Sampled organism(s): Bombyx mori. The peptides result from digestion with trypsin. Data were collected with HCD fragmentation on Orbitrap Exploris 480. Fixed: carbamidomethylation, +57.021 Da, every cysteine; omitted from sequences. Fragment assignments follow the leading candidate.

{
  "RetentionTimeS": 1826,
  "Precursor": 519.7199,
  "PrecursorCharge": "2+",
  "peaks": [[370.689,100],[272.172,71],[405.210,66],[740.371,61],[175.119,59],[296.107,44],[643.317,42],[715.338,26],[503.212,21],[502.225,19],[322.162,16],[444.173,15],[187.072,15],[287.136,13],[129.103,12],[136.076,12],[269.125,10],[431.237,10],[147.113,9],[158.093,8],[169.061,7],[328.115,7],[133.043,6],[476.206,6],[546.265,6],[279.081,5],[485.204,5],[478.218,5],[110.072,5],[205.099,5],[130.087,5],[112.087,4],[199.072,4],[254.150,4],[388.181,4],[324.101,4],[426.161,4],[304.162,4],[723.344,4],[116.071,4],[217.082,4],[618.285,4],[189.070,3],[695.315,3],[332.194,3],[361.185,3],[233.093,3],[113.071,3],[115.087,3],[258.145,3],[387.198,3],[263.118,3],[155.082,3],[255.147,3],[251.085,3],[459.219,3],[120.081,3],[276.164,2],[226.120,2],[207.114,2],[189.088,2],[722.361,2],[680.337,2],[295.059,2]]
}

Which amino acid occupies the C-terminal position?
R, that is, arginine.

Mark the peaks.
y1 +R = 175.119; y2 +P = 272.172; y3 +D = 387.198; y6 +GSS = 618.285; y7 +P = 715.338; b2 +CY = 324.101; y1-NH3 = 158.093; y2-NH3 = 255.147; a1 = 133.043; a2 = 296.107; internal PGSSD = 444.173; immonium R-NH3 = 112.087; immonium Y = 136.076

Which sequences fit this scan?
* CYPGSSDPR, probability 98%
Further peaks fit a co-eluting peptide: EGIPPDQQR/2 at m/z 520.26, with b2 = 187.072; y3 = 431.237; y4 = 546.265; y5 = 643.317; y6 = 740.371